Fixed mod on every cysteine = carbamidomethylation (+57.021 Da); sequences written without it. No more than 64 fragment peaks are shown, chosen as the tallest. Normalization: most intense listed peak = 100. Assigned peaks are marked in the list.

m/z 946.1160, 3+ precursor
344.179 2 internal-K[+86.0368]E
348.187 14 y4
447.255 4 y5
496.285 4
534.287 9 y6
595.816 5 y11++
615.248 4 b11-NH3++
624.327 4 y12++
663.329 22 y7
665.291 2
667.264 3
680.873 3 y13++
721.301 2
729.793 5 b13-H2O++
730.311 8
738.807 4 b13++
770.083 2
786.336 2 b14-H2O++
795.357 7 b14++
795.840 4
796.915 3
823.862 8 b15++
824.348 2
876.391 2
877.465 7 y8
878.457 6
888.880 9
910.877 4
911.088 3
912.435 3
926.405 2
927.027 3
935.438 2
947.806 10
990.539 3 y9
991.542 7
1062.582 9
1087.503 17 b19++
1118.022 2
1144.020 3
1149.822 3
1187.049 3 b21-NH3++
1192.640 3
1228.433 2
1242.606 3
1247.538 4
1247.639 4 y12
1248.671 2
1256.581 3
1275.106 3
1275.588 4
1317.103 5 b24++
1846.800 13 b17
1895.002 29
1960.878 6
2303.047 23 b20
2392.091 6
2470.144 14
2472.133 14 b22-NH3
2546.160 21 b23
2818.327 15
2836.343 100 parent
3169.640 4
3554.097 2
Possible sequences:
- HIDCASVYGNETEIGEALK[+86.0368]ESVGSGK - low, 40%

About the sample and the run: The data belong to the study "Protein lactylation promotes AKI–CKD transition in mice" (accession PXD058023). The sample was obtained from Mus musculus. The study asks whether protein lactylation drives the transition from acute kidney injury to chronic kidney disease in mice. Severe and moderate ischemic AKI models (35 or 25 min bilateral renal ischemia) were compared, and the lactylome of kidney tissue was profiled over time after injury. Sample conditions: material: kidney. The peptides come from proteins digested with trypsin. The instrument in this experiment was timsTOF Pro. The peak lists were processed by MaxQuant, which moves fragments of known charge to their 1+ m/z.